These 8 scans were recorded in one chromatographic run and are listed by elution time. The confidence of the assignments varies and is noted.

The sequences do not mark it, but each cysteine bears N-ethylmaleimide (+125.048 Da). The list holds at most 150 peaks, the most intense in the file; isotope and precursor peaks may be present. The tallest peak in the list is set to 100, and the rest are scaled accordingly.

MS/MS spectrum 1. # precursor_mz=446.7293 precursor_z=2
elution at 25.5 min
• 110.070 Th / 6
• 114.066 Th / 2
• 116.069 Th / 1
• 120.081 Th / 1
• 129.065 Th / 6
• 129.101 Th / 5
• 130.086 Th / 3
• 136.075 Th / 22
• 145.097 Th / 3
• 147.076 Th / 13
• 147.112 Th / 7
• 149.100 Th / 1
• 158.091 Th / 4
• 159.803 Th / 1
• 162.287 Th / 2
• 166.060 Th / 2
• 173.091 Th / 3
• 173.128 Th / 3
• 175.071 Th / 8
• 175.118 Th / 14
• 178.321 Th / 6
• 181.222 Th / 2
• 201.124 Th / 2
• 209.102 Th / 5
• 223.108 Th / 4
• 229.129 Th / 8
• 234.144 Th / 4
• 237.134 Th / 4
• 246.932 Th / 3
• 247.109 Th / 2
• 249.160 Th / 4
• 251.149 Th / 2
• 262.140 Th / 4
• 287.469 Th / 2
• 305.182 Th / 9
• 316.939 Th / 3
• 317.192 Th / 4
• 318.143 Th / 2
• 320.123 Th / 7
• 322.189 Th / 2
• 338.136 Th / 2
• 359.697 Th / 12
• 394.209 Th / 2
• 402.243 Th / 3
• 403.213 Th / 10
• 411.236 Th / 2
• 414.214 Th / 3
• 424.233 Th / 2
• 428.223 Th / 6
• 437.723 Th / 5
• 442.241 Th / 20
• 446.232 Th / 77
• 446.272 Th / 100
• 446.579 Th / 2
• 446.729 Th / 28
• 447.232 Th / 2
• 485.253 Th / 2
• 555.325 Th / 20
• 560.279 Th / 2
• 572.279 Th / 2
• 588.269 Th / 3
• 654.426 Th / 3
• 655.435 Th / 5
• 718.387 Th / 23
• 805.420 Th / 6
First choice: SSYLHASK, probability 99%
PTMs: none
Calculated mass: 891.4450 Da
Neutral mass: 891.444 Da
Order taken from the database: none
Peak assignments: {"110.070": "Imm-H", "129.101": "y1-H2O", "130.086": "y1-NH3", "136.075": "Imm-Y", "147.076": "a2", "147.112": "y1", "175.071": "b2", "209.102": "internal HA", "234.144": "y2", "251.149": "internal LH", "305.182": "y3", "320.123": "b3-H2O", "322.189": "internal LHA", "338.136": "b3", "359.697": "y6 2+", "394.209": "y7-H2O 2+", "403.213": "y7 2+", "414.214": "internal YLH", "424.233": "y4-H2O", "437.723": "precursor-H2O 2+", "442.241": "y4", "446.729": "precursor 2+", "447.232": "precursor 2+ isotope", "485.253": "internal YLHA", "555.325": "y5", "718.387": "y6", "805.420": "y7"}

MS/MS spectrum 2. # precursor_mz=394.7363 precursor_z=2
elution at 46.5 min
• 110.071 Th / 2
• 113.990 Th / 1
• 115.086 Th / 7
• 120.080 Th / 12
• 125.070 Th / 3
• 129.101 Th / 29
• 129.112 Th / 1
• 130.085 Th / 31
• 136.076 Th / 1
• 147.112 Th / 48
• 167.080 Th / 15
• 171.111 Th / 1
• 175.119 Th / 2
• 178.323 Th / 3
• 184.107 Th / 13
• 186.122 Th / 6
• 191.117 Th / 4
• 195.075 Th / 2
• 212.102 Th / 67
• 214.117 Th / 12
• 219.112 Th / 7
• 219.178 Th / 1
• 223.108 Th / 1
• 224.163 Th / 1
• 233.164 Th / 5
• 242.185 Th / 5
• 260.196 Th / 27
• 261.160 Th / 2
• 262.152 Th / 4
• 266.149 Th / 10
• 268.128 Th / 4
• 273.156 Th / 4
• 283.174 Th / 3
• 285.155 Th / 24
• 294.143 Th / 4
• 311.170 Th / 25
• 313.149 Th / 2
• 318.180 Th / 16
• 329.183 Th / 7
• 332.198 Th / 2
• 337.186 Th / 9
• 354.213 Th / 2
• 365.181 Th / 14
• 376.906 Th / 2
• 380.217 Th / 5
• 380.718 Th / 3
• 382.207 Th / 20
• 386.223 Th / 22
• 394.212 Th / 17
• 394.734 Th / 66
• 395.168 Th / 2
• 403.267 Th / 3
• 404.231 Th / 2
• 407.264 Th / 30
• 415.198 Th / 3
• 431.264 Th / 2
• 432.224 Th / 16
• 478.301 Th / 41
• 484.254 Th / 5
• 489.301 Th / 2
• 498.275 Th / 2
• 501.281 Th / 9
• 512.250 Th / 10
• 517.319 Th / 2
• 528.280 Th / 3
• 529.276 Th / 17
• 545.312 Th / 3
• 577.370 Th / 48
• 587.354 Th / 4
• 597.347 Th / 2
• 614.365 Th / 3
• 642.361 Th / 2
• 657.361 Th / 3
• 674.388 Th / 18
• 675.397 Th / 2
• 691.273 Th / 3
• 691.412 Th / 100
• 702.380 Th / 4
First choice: PNVAFLK, probability 99%
PTMs: none
Calculated mass: 787.4592 Da
Neutral mass: 787.458 Da
Order taken from the database: none
Peak assignments: {"120.080": "Imm-F", "129.101": "y1-H2O", "130.085": "y1-NH3", "147.112": "y1", "171.111": "internal VA", "184.107": "a2", "186.122": "internal NV-CO", "191.117": "internal AF-CO", "195.075": "b2-NH3", "212.102": "b2", "214.117": "internal NV", "219.112": "internal AF", "233.164": "internal FL-CO", "242.185": "y2-H2O", "260.196": "y2", "261.160": "internal FL", "283.174": "a3", "285.155": "internal NVA", "294.143": "b3-NH3", "311.170": "b3", "318.180": "internal VAF", "332.198": "internal AFL", "354.213": "a4", "365.181": "b4-NH3", "382.207": "b4", "386.223": "precursor-NH3 2+", "394.734": "precursor 2+", "407.264": "y3", "431.264": "internal VAFL", "432.224": "internal NVAF", "478.301": "y4", "501.281": "a5", "512.250": "b5-NH3", "529.276": "b5", "577.370": "y5", "614.365": "a6", "642.361": "b6", "674.388": "y6-NH3", "675.397": "y6-NH3 isotope", "691.412": "y6"}

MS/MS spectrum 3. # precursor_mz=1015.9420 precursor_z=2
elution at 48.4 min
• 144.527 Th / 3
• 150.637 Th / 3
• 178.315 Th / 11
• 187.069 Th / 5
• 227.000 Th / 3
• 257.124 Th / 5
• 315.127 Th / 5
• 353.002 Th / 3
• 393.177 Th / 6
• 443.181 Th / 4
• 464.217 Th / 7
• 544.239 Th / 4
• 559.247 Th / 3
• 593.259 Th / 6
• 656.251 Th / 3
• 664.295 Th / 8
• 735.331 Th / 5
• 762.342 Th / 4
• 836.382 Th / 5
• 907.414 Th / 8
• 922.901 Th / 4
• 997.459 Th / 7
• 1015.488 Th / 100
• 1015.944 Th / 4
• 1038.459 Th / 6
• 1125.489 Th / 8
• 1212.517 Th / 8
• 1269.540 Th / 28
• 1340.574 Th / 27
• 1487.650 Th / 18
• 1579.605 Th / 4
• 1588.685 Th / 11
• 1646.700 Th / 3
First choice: GEQQTFAGSSM(ox)ATAAEACK with an M+2 precursor, probability 55%
Neutral mass: 2029.869 Da (M+2 peak)
Peak assignments: {"187.069": "b2", "315.127": "b3", "443.181": "b4", "544.239": "b5", "762.342": "b7"}

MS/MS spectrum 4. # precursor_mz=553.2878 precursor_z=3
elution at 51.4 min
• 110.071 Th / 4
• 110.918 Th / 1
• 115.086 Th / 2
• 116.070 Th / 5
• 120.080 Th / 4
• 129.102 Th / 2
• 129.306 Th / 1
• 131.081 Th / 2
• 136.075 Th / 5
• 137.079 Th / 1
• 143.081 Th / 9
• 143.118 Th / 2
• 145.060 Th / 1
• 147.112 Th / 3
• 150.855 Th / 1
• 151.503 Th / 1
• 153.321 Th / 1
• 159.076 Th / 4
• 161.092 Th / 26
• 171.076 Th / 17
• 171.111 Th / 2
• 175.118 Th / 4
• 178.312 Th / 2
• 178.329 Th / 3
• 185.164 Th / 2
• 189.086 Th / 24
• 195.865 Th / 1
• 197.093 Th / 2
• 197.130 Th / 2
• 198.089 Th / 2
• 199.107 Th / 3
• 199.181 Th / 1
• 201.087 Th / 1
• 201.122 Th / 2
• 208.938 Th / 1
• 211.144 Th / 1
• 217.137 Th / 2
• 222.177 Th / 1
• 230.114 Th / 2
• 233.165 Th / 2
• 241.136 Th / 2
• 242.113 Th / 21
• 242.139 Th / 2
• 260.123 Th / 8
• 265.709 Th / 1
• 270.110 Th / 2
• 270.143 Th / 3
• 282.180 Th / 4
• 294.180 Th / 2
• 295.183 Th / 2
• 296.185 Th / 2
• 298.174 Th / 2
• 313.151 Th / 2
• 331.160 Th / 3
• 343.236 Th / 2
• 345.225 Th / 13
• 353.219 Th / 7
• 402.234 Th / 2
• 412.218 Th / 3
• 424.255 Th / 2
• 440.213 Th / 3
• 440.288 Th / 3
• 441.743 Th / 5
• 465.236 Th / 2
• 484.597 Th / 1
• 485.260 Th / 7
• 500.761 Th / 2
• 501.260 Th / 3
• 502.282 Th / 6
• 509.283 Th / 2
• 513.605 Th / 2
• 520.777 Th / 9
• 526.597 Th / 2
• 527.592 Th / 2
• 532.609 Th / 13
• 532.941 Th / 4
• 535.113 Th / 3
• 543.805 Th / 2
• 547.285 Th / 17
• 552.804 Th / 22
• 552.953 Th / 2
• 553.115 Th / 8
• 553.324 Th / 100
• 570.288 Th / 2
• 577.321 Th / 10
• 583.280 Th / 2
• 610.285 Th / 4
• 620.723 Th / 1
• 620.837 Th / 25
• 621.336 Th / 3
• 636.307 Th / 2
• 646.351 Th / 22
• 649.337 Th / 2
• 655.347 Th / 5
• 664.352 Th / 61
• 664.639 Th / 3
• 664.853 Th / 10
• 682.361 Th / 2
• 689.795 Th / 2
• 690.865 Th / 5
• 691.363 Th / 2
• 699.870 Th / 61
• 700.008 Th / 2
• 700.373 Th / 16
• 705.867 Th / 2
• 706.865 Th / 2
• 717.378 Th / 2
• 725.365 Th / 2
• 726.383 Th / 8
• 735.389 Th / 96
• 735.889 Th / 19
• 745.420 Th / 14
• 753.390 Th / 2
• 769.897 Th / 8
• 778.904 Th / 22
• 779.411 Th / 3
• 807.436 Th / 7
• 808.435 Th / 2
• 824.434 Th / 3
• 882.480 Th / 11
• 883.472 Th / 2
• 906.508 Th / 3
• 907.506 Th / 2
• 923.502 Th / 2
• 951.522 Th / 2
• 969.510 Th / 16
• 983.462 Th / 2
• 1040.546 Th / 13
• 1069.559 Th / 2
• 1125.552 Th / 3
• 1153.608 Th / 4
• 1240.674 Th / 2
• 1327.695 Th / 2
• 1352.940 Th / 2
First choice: TSAASSLASHVVSN(deam)GLR, probability 98%
PTMs: deamidation on N14
Calculated mass: 1656.8431 Da
Species: Rhodotorula toruloides
Neutral mass: 1656.842 Da
Order taken from the database: S13-N14, G15-L16
Peak assignments: {"110.071": "Imm-H", "115.086": "internal AA-CO", "131.081": "internal SA-CO", "143.081": "internal AA", "143.118": "internal GL-CO", "159.076": "internal SA", "161.092": "a2", "171.076": "b2-H2O", "171.111": "internal GL", "175.118": "y1", "189.086": "b2", "201.122": "internal SL", "230.114": "internal SAA", "242.113": "b3-H2O", "260.123": "b3", "313.151": "b4-H2O", "331.160": "b4", "345.225": "y3", "441.743": "y8 2+", "485.260": "y9 2+", "520.777": "y10 2+", "547.285": "y5", "577.321": "y11 2+", "620.837": "y12 2+", "621.336": "y12 2+ isotope", "646.351": "y6", "655.347": "y13-H2O 2+", "664.352": "y13 2+", "664.853": "y13 2+ isotope", "690.865": "y14-H2O 2+", "691.363": "y14-H2O 2+ isotope", "699.870": "y14 2+", "700.373": "y14 2+ isotope", "726.383": "y15-H2O 2+", "735.389": "y15 2+", "735.889": "y15 2+ isotope", "745.420": "y7", "769.897": "y16-H2O 2+", "778.904": "y16 2+", "779.411": "y16 2+ isotope", "882.480": "y8", "969.510": "y9", "1040.546": "y10", "1240.674": "y12", "1327.695": "y13"}

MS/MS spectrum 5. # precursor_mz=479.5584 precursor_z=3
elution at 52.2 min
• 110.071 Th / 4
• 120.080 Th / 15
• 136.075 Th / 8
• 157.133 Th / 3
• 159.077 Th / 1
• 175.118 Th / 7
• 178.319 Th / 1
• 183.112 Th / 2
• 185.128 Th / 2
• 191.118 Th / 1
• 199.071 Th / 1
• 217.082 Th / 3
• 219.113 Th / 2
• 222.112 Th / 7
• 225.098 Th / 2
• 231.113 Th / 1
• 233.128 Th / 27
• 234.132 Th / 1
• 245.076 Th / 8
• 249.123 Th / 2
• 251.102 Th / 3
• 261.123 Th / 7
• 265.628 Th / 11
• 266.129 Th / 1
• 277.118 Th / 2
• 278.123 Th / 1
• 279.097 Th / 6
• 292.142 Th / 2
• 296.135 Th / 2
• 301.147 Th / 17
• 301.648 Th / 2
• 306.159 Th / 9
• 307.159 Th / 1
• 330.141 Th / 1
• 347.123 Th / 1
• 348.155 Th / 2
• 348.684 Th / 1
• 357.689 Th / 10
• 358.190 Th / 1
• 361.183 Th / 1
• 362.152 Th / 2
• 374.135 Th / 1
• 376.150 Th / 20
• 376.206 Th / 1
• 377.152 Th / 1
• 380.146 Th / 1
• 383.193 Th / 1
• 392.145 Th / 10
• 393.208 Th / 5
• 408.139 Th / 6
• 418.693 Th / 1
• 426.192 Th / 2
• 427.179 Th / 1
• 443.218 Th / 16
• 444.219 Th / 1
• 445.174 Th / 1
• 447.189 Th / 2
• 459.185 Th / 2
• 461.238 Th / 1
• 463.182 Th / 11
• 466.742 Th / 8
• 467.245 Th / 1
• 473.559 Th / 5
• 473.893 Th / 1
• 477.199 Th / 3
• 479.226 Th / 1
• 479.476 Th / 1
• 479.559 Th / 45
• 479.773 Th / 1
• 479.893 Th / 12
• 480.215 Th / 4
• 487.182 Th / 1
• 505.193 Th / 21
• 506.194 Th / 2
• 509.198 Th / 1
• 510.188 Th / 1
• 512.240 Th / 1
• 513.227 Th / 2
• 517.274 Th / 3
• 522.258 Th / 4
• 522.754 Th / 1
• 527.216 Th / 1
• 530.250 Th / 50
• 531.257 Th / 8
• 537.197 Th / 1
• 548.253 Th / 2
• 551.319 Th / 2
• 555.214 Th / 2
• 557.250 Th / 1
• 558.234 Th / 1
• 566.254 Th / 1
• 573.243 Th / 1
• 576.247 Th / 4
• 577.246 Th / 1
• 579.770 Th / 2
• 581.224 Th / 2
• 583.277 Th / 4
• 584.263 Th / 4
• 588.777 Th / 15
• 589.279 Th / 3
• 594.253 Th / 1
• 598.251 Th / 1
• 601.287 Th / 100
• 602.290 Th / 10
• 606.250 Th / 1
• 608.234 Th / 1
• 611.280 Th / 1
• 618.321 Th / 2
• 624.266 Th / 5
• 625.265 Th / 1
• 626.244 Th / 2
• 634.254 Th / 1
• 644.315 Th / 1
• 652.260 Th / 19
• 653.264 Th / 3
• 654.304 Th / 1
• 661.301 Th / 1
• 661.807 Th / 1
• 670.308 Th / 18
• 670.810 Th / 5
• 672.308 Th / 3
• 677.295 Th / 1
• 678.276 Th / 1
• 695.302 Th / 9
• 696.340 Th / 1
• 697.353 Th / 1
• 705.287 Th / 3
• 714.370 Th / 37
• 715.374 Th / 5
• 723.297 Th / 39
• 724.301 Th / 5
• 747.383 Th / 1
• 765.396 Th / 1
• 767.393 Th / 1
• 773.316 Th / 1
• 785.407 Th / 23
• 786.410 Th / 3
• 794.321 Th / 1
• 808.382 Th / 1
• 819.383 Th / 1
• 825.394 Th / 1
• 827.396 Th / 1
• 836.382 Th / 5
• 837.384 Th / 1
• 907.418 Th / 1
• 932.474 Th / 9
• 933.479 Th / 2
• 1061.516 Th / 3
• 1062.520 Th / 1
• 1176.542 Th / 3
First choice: PYDEFAIASHMR, probability 99%
PTMs: none
Calculated mass: 1435.6554 Da
Neutral mass: 1435.653 Da
Order taken from the database: none
Peak assignments: {"110.071": "Imm-H", "120.080": "Imm-F", "136.075": "Imm-Y", "157.133": "internal AI-CO", "159.077": "internal AS", "175.118": "y1", "185.128": "internal AI", "191.118": "internal FA-CO", "217.082": "internal DE-CO", "219.113": "internal FA", "222.112": "y3 2+", "225.098": "internal SH", "233.128": "a2", "234.132": "a2 isotope", "245.076": "internal DE", "249.123": "internal EF-CO", "251.102": "internal YD-CO", "261.123": "b2", "265.628": "y4 2+", "266.129": "y4 2+ isotope", "277.118": "internal EF", "278.123": "internal ASH-H2O", "279.097": "internal YD", "292.142": "y5-H2O 2+", "296.135": "internal ASH", "301.147": "y5 2+", "301.648": "y5 2+ isotope", "306.159": "y2", "307.159": "y2 isotope", "348.155": "a3", "348.684": "y6-H2O 2+", "357.689": "y6 2+", "358.190": "y6 2+ isotope", "374.135": "internal DEF-H2O", "376.150": "b3", "377.152": "b3 isotope", "392.145": "internal DEF", "393.208": "y7 2+", "408.139": "internal YDE", "426.192": "y3-NH3", "443.218": "y3", "444.219": "y3 isotope", "461.238": "internal EFAI", "463.182": "internal DEFA", "466.742": "y8 2+", "467.245": "y8 2+ isotope", "473.559": "precursor-H2O 3+", "473.893": "precursor-H2O 3+ isotope", "477.199": "a4", "479.559": "precursor 3+", "479.893": "precursor 3+ isotope", "487.182": "b4-H2O", "505.193": "b4", "506.194": "b4 isotope", "512.240": "y4-H2O", "513.227": "y4-NH3", "522.258": "y9-H2O 2+", "530.250": "y4", "531.257": "y4 isotope", "557.250": "b10-H2O 2+", "566.254": "b10 2+", "579.770": "y10-H2O 2+", "583.277": "y5-H2O", "584.263": "y5-NH3", "588.777": "y10 2+", "589.279": "y10 2+ isotope", "601.287": "y5", "602.290": "y5 isotope", "624.266": "a5", "625.265": "a5 isotope", "634.254": "b5-H2O", "652.260": "b5", "653.264": "b5 isotope", "661.301": "y11-H2O 2+", "661.807": "y11-H2O 2+ isotope", "670.308": "y11 2+", "670.810": "y11 2+ isotope", "695.302": "a6", "705.287": "b6-H2O", "714.370": "y6", "715.374": "y6 isotope", "723.297": "b6", "724.301": "b6 isotope", "767.393": "y7-H2O", "785.407": "y7", "786.410": "y7 isotope", "808.382": "a7", "836.382": "b7", "837.384": "b7 isotope", "907.418": "b8", "932.474": "y8", "933.479": "y8 isotope", "1061.516": "y9", "1062.520": "y9 isotope", "1176.542": "y10"}

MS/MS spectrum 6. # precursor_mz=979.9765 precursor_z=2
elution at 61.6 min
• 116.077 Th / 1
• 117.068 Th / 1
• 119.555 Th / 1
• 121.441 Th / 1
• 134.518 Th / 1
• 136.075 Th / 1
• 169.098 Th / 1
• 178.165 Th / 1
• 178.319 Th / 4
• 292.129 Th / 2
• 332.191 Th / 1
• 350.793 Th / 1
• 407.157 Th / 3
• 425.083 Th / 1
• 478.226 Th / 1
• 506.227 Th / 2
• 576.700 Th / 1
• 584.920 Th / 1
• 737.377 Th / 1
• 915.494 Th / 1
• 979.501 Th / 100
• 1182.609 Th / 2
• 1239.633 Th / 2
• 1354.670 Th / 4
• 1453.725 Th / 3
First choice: YQDVVN(deam)GPYSQVLYQGK, probability 85%
PTMs: deamidation on N6
Calculated mass: 1957.9422 Da
Neutral mass: 1957.938 Da
Order taken from the database: Y1-Q2, P8-Y14, Q15-K17
Peak assignments: {"136.075": "Imm-Y", "292.129": "b2", "332.191": "y3", "407.157": "b3", "478.226": "y4-NH3", "506.227": "b4", "1182.609": "y10", "1239.633": "y11", "1354.670": "y12", "1453.725": "y13"}

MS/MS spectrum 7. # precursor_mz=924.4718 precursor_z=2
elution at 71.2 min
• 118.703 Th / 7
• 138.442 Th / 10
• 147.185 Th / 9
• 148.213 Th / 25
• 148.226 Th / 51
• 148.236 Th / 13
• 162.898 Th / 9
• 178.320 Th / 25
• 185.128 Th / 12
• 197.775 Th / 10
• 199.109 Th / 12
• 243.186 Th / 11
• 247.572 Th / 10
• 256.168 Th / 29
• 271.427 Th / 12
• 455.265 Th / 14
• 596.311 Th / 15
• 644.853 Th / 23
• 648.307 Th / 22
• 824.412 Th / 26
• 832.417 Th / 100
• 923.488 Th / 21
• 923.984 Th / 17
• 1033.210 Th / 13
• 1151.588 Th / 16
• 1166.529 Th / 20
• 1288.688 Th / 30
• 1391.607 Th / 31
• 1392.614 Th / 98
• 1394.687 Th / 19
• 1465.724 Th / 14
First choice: IAPTANEDLVDISSQFK, probability 90%
PTMs: none
Calculated mass: 1846.9313 Da
Neutral mass: 1846.929 Da
Order taken from the database: I1-A2, P3-T4, N6-E7, D8-V10, D11-I12, S13-K17
Peak assignments: {"185.128": "b2", "596.311": "y5", "824.412": "y7", "832.417": "y15 2+", "1151.588": "y10", "1394.687": "y12", "1465.724": "y13"}

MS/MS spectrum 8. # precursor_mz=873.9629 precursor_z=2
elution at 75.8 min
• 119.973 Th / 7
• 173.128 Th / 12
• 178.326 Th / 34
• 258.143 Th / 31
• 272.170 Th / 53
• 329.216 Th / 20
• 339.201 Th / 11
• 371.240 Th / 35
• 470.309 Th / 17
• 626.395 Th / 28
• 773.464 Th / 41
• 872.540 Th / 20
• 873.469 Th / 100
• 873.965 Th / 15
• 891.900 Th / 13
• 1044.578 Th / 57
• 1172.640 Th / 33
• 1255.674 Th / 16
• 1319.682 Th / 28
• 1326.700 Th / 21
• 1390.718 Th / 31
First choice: SLGVAM(ox)QGDVFGVVVPR, probability 99%
PTMs: oxidation on M6
Calculated mass: 1745.9134 Da
Neutral mass: 1745.911 Da
Order taken from the database: S1-G3, G8-V10, G12-V13, P16-R17
Peak assignments: {"173.128": "a2", "258.143": "b3", "272.170": "y2", "339.201": "b4-H2O", "371.240": "y3", "470.309": "y4", "626.395": "y6", "773.464": "y7", "873.965": "precursor 2+", "1044.578": "y10", "1172.640": "y11", "1255.674": "y12-CH4SO", "1319.682": "y12", "1390.718": "y13"}

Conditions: Species listed for the study: Yarrowia lipolytica and Rhodotorula toruloides. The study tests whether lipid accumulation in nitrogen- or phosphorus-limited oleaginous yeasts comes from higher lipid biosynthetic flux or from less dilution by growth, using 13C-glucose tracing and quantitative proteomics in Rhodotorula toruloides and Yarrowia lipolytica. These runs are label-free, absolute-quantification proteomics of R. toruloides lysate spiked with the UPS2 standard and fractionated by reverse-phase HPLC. The sample: strain: IFO0880; material: cells; method: label-free data-dependent acquisition, Orbitrap Fusion Lumos. Proteins were digested with trypsin. Frag. method: HCD.